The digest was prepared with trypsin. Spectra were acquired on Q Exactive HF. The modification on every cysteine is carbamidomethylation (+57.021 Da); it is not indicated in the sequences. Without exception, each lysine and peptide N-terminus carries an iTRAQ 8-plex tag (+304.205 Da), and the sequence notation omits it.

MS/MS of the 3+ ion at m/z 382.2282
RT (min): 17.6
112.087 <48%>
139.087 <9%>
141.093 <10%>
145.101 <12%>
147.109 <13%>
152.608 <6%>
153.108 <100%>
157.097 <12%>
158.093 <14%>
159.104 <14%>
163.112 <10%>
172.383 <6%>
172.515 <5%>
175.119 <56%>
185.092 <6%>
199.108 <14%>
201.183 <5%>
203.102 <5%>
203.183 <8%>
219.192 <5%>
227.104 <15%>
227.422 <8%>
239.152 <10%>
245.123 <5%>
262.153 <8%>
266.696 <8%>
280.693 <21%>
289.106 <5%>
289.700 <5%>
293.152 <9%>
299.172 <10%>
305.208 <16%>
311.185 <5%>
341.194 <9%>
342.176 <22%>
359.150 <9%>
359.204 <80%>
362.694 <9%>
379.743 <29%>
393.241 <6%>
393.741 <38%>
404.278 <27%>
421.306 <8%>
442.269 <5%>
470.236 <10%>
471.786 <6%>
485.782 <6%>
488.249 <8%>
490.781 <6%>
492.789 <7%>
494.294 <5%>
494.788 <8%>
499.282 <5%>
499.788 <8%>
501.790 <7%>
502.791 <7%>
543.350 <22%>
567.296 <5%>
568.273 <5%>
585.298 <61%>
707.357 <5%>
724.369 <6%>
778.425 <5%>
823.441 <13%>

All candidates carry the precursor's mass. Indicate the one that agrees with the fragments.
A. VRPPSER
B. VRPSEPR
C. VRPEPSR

C - VRPEPSR. Tally of matched b and y ions: 7 for A, 7 for B and 11 for C.

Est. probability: 99%
Peak assignments: 112.087 imm. R-NH3, 157.097 int(PS-CO), 158.093 y1-NH3, 175.119 y1, 185.092 int(PS), 199.108 int(PE-CO), 227.104 int(PE), 245.123 y2-NH3, 262.153 y2, 280.693 b2(2+), 293.152 y5(2+), 341.194 y3-H2O, 342.176 y3-NH3, 359.204 y3, 362.694 y6-NH3(2+), 393.741 b4(2+), 404.278 b1, 442.269 b5(2+), 470.236 y4-H2O, 485.782 b6(2+), 488.249 y4, 543.350 b2-NH3, 567.296 y5-H2O, 568.273 y5-NH3, 585.298 y5, 724.369 y6-NH3